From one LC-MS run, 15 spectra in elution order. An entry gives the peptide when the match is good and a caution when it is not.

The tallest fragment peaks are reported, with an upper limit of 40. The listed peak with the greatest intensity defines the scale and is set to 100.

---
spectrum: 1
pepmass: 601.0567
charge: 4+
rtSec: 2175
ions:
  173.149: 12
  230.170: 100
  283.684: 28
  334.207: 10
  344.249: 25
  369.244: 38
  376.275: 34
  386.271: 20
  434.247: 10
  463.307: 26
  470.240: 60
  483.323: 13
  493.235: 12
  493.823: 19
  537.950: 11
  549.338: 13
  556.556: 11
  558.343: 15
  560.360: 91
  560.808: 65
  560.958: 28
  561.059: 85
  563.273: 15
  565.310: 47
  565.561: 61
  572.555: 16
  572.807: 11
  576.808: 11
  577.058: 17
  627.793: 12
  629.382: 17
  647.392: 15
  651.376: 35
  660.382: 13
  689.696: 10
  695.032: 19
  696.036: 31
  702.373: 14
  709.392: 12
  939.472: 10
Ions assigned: 230.170 [whole tag]; 376.275 [y1]; 463.307 [y2]; 560.360 [y3]; 572.807 [y9-H2O^2]; 629.382 [y4-H2O]; 647.392 [y4]
Peptide: (+229.16)-ESPAAGPRY(+79.97)SEEGLSPSK(+229.16) at M+1
Certainty: very weak
Observed mass: 2400.198 Da (M+1 peak)

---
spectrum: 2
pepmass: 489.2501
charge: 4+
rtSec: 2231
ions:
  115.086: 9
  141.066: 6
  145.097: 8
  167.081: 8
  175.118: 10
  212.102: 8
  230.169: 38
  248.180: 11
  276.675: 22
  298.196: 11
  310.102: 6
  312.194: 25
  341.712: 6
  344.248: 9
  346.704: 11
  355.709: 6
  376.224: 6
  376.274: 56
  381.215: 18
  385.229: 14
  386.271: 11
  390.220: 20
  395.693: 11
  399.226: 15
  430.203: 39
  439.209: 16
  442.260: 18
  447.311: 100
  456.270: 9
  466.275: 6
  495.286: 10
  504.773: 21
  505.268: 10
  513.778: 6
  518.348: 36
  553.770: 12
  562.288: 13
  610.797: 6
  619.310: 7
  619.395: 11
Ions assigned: 212.102 [int(PN)]; 230.169 [whole tag]; 276.675 [b3-H3PO4^2]; 312.194 [b4-H3PO4^2]; 355.709 [b5-H3PO4^2]; 376.274 [y1]; 386.271 [b1]; 395.693 [b5-H2O^2]; 399.226 [b6-H3PO4^2]; 439.209 [b6-H2O^2]; 447.311 [y2]; 504.773 [b8-H3PO4^2]; 518.348 [y3]; 562.288 [b9-H3PO4^2]; 619.310 [b10-H3PO4^2]; 619.395 [y4]
Peptide: (+229.16)-RPS(+79.97)ASSPNN(+0.98)NTAAK(+229.16)
Certainty: weak
Alternative assignments: (+229.16)-RPS(+79.97)ASSPN(+0.98)NNTAAK(+229.16), very weak; (+229.16)-RPS(+79.97)ASSPNNN(+0.98)TAAK(+229.16), very weak
Protein: Lysine-specific demethylase PHF2 (PHF2, O75151)
Taxon: Homo sapiens
Observed mass: 1952.971 Da

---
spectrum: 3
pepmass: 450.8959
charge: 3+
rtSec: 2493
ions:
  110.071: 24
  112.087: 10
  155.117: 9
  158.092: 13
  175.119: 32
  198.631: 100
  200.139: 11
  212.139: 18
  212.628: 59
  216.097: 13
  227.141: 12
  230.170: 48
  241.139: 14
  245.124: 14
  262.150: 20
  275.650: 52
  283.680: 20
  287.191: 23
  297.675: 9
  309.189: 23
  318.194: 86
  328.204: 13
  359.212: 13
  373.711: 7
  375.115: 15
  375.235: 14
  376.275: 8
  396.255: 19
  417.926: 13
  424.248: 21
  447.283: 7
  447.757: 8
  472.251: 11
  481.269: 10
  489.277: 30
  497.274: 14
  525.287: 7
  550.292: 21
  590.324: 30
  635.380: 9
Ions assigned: 110.071 [Imm-H]; 112.087 [Imm-R-NH3]; 158.092 [y1-NH3]; 175.119 [y1]; 212.628 [b2^2]; 216.097 [int(TN)]; 230.170 [whole tag]; 241.139 [b3^2]; 245.124 [y2-NH3]; 262.150 [y2]; 275.650 [b4-H3PO4^2]; 287.191 [b1]; 375.235 [y3]; 396.255 [a2]; 424.248 [b2]; 472.251 [y4-NH3]; 481.269 [b3]; 489.277 [y4]; 550.292 [b4-H3PO4]; 590.324 [y5]
Peptide: (+229.16)-GHGS(+79.97)LTNISR
Certainty: very strong
Precursor mass error: +0.2 ppm
Protein: SLIT-ROBO Rho GTPase-activating protein 1 (SRGAP1, Q7Z6B7)
Taxon: Homo sapiens
Observed mass: 1349.666 Da
Order not shown by the fragments: S4-L5

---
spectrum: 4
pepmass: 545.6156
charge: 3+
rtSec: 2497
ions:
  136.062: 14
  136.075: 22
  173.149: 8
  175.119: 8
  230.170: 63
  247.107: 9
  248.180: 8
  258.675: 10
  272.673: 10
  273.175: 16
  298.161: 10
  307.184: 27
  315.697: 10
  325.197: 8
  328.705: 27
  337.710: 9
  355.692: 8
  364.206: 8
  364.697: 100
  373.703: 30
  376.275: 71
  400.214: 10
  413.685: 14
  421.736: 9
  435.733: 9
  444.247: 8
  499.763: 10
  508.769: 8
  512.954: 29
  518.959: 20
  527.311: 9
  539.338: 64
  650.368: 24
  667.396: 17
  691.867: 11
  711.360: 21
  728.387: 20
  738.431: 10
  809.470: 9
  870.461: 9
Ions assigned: 136.075 [Imm-Y]; 230.170 [whole tag]; 272.673 [b3^2]; 307.184 [b4-H3PO4^2]; 364.697 [b5-H3PO4^2]; 376.275 [y1]; 400.214 [b6-H3PO4^2]; 413.685 [b5^2]; 435.733 [b7-H3PO4^2]; 499.763 [b8-H3PO4^2]; 512.954 [parent-H3PO4^3]; 527.311 [b3-NH3]; 539.338 [y2]; 650.368 [y3-NH3]; 667.396 [y3]; 728.387 [b5-H3PO4]; 738.431 [y4]; 809.470 [y5]; 870.461 [b7-H3PO4]
Peptide: (+229.16)-RTGS(+79.97)N(+0.98)AAQYK(+229.16)
Certainty: strong
Precursor mass error: +1.2 ppm
Protein: Actin filament-associated protein 1 (AFAP1, Q8N556)
Taxon: Homo sapiens
Observed mass: 1633.825 Da
Order not shown by the fragments: R1-G3, S4-N5

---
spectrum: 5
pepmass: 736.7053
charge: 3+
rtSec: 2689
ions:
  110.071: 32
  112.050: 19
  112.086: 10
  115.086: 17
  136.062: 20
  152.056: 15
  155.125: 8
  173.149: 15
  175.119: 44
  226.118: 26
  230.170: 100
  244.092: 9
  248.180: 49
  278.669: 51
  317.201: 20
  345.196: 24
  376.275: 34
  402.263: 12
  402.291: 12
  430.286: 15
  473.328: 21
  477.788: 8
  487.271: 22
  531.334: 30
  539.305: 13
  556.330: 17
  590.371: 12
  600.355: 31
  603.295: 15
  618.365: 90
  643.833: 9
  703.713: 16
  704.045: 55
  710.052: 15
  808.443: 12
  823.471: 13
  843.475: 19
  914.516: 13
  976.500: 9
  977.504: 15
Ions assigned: 112.086 [Imm-R-NH3]; 175.119 [y1]; 226.118 [int(PQ)]; 230.170 [whole tag]; 244.092 [int(NE)]; 278.669 [y4^2]; 317.201 [b1]; 402.291 [a2]; 430.286 [b2]; 531.334 [b3]; 539.305 [y4-NH3]; 556.330 [y4]; 590.371 [a4]; 600.355 [b4-H2O]; 618.365 [b4]; 704.045 [parent-H3PO4^3]; 843.475 [b6]; 914.516 [b7]
Peptide: (+229.16)-SITSPQANEQSVT(+79.97)PQRR
Certainty: strong
Alternative assignments: (+229.16)-SITSPQANEQS(+79.97)VTPQRR, very weak
Precursor mass error: +1.9 ppm
Protein: Serine/arginine repetitive matrix protein 2 (SRRM2, Q9UQ35)
Taxon: Homo sapiens
Observed mass: 2207.094 Da
Order not shown by the fragments: P5-Q6, N8-T13, P14-R16

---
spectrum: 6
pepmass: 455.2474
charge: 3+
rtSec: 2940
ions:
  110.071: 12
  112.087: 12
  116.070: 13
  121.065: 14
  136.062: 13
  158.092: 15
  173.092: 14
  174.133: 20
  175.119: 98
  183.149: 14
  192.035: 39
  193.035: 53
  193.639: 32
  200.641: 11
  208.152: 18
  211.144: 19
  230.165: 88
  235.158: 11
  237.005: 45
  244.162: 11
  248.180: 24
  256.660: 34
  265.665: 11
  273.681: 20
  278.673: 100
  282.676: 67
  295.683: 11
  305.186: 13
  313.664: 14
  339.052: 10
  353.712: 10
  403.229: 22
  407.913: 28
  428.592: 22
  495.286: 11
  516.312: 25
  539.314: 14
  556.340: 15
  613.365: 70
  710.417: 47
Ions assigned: 112.087 [Imm-R-NH3]; 158.092 [y1-NH3]; 175.119 [y1]; 193.639 [b1^2]; 235.158 [b2-H2O^2]; 244.162 [b2^2]; 278.673 [b3-H3PO4^2]; 403.229 [y3]; 516.312 [y4]; 556.340 [b3-H3PO4]; 613.365 [y5]; 710.417 [y6]
Peptide: (+229.16)-RTS(+79.97)PPLLDR
Certainty: strong
Alternative assignments: (+229.16)-RT(+79.97)SPPLLDR, very weak
Precursor mass error: -1.5 ppm
Protein: Serine/arginine repetitive matrix protein 2 (SRRM2, Q9UQ35)
Taxon: Homo sapiens
Observed mass: 1362.720 Da
Order not shown by the fragments: L7-D8

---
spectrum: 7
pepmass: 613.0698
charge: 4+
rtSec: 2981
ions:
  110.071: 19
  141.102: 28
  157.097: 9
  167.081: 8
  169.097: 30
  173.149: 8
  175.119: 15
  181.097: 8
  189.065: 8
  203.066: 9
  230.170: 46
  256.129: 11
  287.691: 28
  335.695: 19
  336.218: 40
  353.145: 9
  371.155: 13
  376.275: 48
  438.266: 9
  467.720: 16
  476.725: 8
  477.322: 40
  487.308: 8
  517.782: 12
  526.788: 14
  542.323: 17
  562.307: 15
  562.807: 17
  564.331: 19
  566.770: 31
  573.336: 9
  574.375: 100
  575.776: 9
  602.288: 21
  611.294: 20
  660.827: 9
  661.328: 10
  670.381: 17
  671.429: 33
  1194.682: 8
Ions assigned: 141.102 [int(PA-CO)]; 169.097 [int(PA)]; 203.066 [int(SD)]; 230.170 [whole tag]; 256.129 [int(PAS)]; 287.691 [y3^2]; 335.695 [b4-H3PO4^2]; 336.218 [y4^2]; 371.155 [int(PASD)]; 376.275 [y1]; 467.720 [b6-H2O^2]; 476.725 [b6^2]; 477.322 [y2]; 526.788 [b8-H3PO4^2]; 542.323 [b3-H3PO4]; 562.307 [b9-H3PO4^2]; 562.807 [b9-H3PO4^2 M+1]; 566.770 [b8-H2O^2]; 574.375 [y3]; 575.776 [b8^2]; 602.288 [b9-H2O^2]; 611.294 [b9^2]; 660.827 [b10^2]; 661.328 [b10^2 M+1]; 670.381 [b4-H3PO4]; 671.429 [y4]
Peptide: (+229.16)-RSS(+79.97)QPSPTAVPASDSPPTK(+229.16) at M+1
Certainty: weak
Alternative assignments: (+229.16)-RS(+79.97)SQPSPTAVPASDSPPTK(+229.16) at M+1, weak; (+229.16)-RSSQPS(+79.97)PTAVPASDSPPTK(+229.16) at M+1, very weak
Protein: MAP7 domain-containing protein 1 (MAP7D1, Q3KQU3)
Taxon: Homo sapiens
Observed mass: 2448.250 Da (M+1 peak)

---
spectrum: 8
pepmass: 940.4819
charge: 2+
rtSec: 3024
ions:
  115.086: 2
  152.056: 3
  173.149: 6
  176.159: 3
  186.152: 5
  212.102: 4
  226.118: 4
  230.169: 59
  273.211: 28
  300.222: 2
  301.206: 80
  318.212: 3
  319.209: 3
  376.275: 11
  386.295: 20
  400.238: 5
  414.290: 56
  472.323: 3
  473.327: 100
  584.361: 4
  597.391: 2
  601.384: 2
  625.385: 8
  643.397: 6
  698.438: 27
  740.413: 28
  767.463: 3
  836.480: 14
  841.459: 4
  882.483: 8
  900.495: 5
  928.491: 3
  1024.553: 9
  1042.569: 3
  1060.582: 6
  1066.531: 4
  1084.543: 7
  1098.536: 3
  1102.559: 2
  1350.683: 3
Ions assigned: 212.102 [int(PN)]; 226.118 [int(PQ)]; 230.169 [whole tag]; 273.211 [a1]; 301.206 [b1]; 376.275 [y1]; 386.295 [a2]; 414.290 [b2]; 473.327 [y2]; 584.361 [y3-NH3]; 597.391 [a4]; 601.384 [y3]; 625.385 [b4]; 698.438 [y4]; 740.413 [b5]; 767.463 [y5-H2O]; 1042.569 [y8-H3PO4]; 1084.543 [b9-H3PO4]
Peptide: (+229.16)-ALPNN(+0.98)T(+79.97)SSSPQPK(+229.16)
Certainty: strong
Precursor mass error: -0.1 ppm
Protein: Cellular tumor antigen p53 (TP53, P04637)
Taxon: Homo sapiens
Observed mass: 1878.949 Da
Order not shown by the fragments: P3-N4, T6-S9

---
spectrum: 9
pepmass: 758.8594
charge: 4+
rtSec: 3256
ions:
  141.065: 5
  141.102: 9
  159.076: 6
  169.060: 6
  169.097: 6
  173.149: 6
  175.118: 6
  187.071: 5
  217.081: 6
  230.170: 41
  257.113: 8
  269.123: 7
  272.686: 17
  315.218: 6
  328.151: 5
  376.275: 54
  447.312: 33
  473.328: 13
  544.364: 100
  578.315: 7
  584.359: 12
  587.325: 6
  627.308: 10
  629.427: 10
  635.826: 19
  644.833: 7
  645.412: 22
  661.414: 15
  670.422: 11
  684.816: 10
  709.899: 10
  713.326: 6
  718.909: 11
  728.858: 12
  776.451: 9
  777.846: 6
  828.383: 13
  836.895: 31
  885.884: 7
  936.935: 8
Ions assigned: 141.065 [int(AS-H2O)]; 141.102 [int(PA-CO)]; 159.076 [int(AS)]; 169.060 [int(GE-H2O)]; 169.097 [int(PA)]; 187.071 [int(GE)]; 217.081 [int(SE)]; 230.170 [whole tag]; 272.686 [y3^2]; 376.275 [y1]; 447.312 [y2]; 544.364 [y3]; 578.315 [b8-H3PO4^2]; 627.308 [b8^2]; 635.826 [b9-H3PO4^2]; 645.412 [y4]; 684.816 [b9^2]; 713.326 [b10^2]; 728.858 [b11-H3PO4^2]; 776.451 [y5]; 777.846 [b11^2]; 836.895 [b13-H3PO4^2]; 885.884 [b13^2]; 936.935 [b15-H3PO4^2]
Peptide: (+229.16)-RRAS(+79.97)WASEN(+0.98)GETDAEGTQMTPAK(+229.16)
Certainty: strong
Precursor mass error: -0.9 ppm
Protein: General transcription factor 3C polypeptide 1 (GTF3C1, Q12789)
Taxon: Homo sapiens
Observed mass: 3031.408 Da
Order not shown by the fragments: R1-E8, T12-D13, A14-Q18

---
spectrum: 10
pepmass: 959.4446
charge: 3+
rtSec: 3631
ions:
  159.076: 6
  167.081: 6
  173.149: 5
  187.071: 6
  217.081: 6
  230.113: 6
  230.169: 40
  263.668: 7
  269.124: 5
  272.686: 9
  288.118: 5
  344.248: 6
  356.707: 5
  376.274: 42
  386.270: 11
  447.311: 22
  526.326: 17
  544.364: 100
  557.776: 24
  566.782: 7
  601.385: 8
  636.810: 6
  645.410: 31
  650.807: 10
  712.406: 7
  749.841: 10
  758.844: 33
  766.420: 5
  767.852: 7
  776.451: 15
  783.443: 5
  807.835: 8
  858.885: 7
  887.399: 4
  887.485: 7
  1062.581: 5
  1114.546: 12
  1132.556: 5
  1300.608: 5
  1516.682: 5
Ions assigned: 159.076 [int(AS)]; 187.071 [int(GE)]; 217.081 [int(TD)]; 230.113 [int(TQ)]; 230.169 [whole tag]; 263.668 [b3-H2O^2]; 272.686 [y3^2]; 288.118 [int(GET)]; 356.707 [b4-H2O^2]; 376.274 [y1]; 386.270 [b1]; 447.311 [y2]; 526.326 [b3-H2O]; 544.364 [y3]; 557.776 [b8-H3PO4^2]; 645.410 [y4]; 650.807 [b10-H3PO4^2]; 712.406 [b4-H2O]; 758.844 [b12-H3PO4^2]; 776.451 [y5]; 783.443 [b5-H2O]; 807.835 [b12^2]; 858.885 [b14-H3PO4^2]; 887.399 [b15-H3PO4^2]; 887.485 [y6-NH3]; 1062.581 [y8]; 1114.546 [b8-H3PO4]; 1300.608 [b10-H3PO4]; 1516.682 [b12-H3PO4]
Peptide: (+229.16)-RASWAS(+79.97)EN(+0.98)GETDAEGTQMTPAK(+229.16)
Certainty: strong
Precursor mass error: +0.6 ppm
Protein: General transcription factor 3C polypeptide 1 (GTF3C1, Q12789)
Taxon: Homo sapiens
Observed mass: 2875.312 Da
Order not shown by the fragments: A2-D12, A13-E14, G15-Q17

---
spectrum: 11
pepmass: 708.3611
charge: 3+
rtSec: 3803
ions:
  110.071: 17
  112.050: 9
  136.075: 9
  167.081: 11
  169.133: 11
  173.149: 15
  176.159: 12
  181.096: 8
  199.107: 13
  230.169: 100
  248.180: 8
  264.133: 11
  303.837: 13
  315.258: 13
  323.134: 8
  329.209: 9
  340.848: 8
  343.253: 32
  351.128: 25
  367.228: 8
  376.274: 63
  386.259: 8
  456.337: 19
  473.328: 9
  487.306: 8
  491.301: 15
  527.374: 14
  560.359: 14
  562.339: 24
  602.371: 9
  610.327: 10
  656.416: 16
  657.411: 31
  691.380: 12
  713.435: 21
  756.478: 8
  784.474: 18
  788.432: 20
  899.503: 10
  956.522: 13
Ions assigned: 181.096 [int(TP-H2O)]; 199.107 [int(TP)]; 230.169 [whole tag]; 315.258 [a1]; 343.253 [b1]; 376.274 [y1]; 456.337 [b2]; 491.301 [y2]; 527.374 [b3]; 562.339 [y3]; 656.416 [b4]; 691.380 [y4]; 713.435 [b5]; 756.478 [a6]; 784.474 [b6]; 788.432 [y5]; 899.503 [b7]; 956.522 [b8]
Peptide: (+229.16)-IIAEGAN(+0.98)GPT(+79.97)TPEADK(+229.16)
Certainty: strong
Precursor mass error: +0.7 ppm
Observed mass: 2122.061 Da
Order not shown by the fragments: P9-T11

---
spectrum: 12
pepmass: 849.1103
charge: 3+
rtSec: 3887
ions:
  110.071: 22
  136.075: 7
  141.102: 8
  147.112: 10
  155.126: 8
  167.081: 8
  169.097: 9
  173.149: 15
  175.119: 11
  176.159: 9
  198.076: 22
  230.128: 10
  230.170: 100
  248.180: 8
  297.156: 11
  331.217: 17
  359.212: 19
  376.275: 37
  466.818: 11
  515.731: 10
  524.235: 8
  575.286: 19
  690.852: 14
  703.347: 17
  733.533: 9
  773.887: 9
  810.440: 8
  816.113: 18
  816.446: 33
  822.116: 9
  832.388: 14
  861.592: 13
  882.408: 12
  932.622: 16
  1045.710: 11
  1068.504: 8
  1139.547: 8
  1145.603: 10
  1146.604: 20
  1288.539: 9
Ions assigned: 230.170 [whole tag]; 331.217 [a1]; 359.212 [b1]; 376.275 [y1]; 466.818 [y4^2]; 575.286 [b3]; 703.347 [b4]; 733.533 [y2]; 816.113 [parent-H3PO4^3]; 816.446 [parent-H3PO4^3 M+1]; 832.388 [b5]; 861.592 [y3]; 932.622 [y4]; 1045.710 [y5]; 1288.539 [b9-H3PO4]
Peptide: (+229.16)-ESEQES(+79.97)EEEILAQK(+229.16)K(+229.16) at M+1
Certainty: very strong
Protein: HIRA-interacting protein 3 (HIRIP3, Q9BW71)
Taxon: Homo sapiens
Observed mass: 2544.309 Da (M+1 peak)
Order not shown by the fragments: S2-E3, S6-I10

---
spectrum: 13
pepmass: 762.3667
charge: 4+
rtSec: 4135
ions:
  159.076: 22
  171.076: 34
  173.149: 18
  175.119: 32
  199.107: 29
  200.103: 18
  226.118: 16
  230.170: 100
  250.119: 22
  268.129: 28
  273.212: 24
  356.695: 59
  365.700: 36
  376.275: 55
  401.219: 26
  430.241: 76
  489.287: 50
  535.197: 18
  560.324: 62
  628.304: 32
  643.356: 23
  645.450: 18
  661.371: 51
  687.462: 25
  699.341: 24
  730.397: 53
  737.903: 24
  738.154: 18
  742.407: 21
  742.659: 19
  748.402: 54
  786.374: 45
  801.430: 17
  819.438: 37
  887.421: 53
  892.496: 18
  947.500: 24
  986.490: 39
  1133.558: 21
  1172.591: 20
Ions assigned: 159.076 [int(SA)]; 175.119 [y1]; 199.107 [int(TP)]; 200.103 [int(AQ)]; 230.170 [whole tag]; 430.241 [y4]; 489.287 [b3]; 560.324 [b4]; 628.304 [y6-H3PO4]; 643.356 [b5-H2O]; 661.371 [b5]; 699.341 [y7-H3PO4]; 730.397 [b6-H2O]; 748.402 [b6]; 786.374 [y8-H3PO4]; 801.430 [b7-H2O]; 819.438 [b7]; 887.421 [y9-H3PO4]; 947.500 [b8]; 986.490 [y10-H3PO4]; 1172.591 [y12-H3PO4]
Peptide: (+229.16)-GTTATSAQANSTPTSVASVVTSAES(+79.97)PASR at M+1
Certainty: very strong
Protein: Transcriptional repressor p66-alpha (GATAD2A, Q86YP4)
Taxon: Homo sapiens
Observed mass: 3045.438 Da (M+1 peak)
Order not shown by the fragments: G1-T3, A9-S25, P26-S28

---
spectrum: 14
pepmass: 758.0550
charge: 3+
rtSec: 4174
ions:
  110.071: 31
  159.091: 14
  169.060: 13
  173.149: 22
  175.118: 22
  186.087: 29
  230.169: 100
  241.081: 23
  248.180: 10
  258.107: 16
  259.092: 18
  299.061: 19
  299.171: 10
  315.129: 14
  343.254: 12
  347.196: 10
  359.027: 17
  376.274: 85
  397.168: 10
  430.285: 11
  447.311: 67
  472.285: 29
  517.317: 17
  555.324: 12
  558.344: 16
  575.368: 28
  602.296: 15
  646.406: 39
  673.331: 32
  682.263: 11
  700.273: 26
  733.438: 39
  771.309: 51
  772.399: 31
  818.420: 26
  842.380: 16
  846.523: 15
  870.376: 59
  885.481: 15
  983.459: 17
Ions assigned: 186.087 [int(GQ)]; 230.169 [whole tag]; 241.081 [int(EE-H2O)]; 258.107 [int(QE)]; 259.092 [int(EE)]; 299.171 [int(LGQ)]; 315.129 [int(GQE)]; 376.274 [y1]; 397.168 [b1]; 430.285 [y2-NH3]; 447.311 [y2]; 558.344 [y3-NH3]; 575.368 [y3]; 602.296 [b4-H3PO4]; 646.406 [y4]; 673.331 [b5-H3PO4]; 682.263 [b4-H2O]; 700.273 [b4]; 733.438 [y5]; 771.309 [b5]; 772.399 [b6-H3PO4]; 842.380 [a6]; 846.523 [y6]; 870.376 [b6]; 885.481 [b7-H3PO4]; 983.459 [b7]
Peptide: (+229.16)-S(+79.97)SSEAVLGQEELSAQAK(+229.16)
Certainty: weak
Alternative assignments: (+229.16)-SS(+79.97)SEAVLGQEELSAQAK(+229.16), very weak; (+229.16)-SSS(+79.97)EAVLGQEELSAQAK(+229.16), very weak
Protein: Rab11 family-interacting protein 5 (RAB11FIP5, Q9BXF6)
Taxon: Homo sapiens
Observed mass: 2271.143 Da

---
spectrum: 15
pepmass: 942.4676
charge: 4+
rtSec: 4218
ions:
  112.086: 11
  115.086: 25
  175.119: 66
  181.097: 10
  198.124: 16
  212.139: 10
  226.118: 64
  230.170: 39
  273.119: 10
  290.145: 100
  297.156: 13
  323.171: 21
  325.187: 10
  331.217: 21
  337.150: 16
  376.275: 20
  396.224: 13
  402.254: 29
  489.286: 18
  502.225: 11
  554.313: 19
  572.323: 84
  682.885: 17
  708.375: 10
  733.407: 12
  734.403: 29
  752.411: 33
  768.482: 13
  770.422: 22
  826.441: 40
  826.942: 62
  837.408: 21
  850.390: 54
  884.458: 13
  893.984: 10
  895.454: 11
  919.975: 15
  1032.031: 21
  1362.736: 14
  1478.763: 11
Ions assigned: 112.086 [Imm-R-NH3]; 175.119 [y1]; 198.124 [int(PQ-CO)]; 226.118 [int(PQ)]; 230.170 [whole tag]; 273.119 [y2-NH3]; 290.145 [y2]; 297.156 [int(PQA)]; 323.171 [int(PPQ)]; 325.187 [int(PQV)]; 331.217 [b1]; 396.224 [int(PQVA)]; 402.254 [b2]; 489.286 [b3]; 502.225 [y4]; 572.323 [b4-H3PO4]; 682.885 [y12^2]; 733.407 [y13^2]; 770.422 [b6-H3PO4]; 826.441 [y15^2]; 826.942 [y15^2 M+1]; 850.390 [b6-H2O]
Peptide: (+229.16)-TAST(+79.97)PTPPQTGGGLEPQANGETPQVAVIVRPDDR at M+1
Certainty: strong
Protein: Eukaryotic translation initiation factor 4 gamma 1 (EIF4G1, Q04637)
Taxon: Homo sapiens
Observed mass: 3765.841 Da (M+1 peak)
Order not shown by the fragments: T4-N19, G20-E21, P23-R30, P31-D32

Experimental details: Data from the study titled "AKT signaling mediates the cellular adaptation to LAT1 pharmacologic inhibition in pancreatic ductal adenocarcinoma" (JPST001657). Source species: Homo sapiens. Cell lysates digested, labelled with tandem mass tags, phosphopeptides enriched by immobilized metal affinity chromatography (stepwise elution fractions); LC-MS/MS on a Q Exactive with MS2-based TMT quantitation. Enzyme used for proteolysis: trypsin. Instrument: Q Exactive.